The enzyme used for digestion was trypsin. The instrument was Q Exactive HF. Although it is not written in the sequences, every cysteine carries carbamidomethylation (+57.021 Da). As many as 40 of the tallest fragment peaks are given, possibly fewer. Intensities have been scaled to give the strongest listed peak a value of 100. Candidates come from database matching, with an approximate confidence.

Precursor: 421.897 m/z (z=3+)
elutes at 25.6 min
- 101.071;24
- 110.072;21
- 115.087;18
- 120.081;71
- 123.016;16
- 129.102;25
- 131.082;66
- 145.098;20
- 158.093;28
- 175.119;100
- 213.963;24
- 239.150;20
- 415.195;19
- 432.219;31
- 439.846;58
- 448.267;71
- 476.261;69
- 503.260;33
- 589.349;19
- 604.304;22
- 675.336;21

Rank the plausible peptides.
1. VRGYIATAQER: confident, 99%

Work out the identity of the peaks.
{"y1 +R": 175.119, "y3 +QE": 432.219, "y4 +A": 503.260, "y5 +T": 604.304, "y6 +A": 675.336, "b4": 476.261, "b5 +I": 589.349, "y1-NH3": 158.093, "y3-NH3": 415.195, "b2-NH3": 239.150, "a4": 448.267, "imm. Q": 101.071}